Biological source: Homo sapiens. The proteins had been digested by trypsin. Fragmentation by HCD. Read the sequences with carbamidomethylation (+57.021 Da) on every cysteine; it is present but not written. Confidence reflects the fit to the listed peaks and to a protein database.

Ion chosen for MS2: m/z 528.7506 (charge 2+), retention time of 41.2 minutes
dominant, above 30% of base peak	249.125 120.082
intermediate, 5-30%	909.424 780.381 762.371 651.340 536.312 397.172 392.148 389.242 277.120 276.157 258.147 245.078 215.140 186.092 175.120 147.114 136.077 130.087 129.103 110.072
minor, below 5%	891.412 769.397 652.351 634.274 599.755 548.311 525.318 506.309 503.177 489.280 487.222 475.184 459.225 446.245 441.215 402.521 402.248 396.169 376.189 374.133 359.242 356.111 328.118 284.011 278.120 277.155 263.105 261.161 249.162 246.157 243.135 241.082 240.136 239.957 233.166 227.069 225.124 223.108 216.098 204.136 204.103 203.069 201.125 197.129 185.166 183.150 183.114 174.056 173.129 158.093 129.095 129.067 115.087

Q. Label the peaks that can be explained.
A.
- 147.11: y1
- 276.16: y2
- 389.24: y3
- 536.31: y4
- 651.34: y5
- 780.38: y6
- 909.42: y7
- 277.12: b2
- 129.10: y1-H2O
- 130.09: y1-NH3
- 258.15: y2-H2O
- 762.37: y6-H2O
- 891.41: y7-H2O
- 503.18: b4-H2O
- 249.13: a2
- 215.14: int(IE-CO)
- 225.12: int(IE-H2O)
- 227.07: int(ED-H2O)
- 233.17: int(FI-CO)
- 243.14: int(IE)
- 245.08: int(ED)
- 261.16: int(FI)
- 263.11: int(DF)
- 376.19: int(DFI)
- 392.15: int(EDF)
- 120.08: immonium F

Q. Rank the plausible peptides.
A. FEEDFIEK
P(correct): 0.99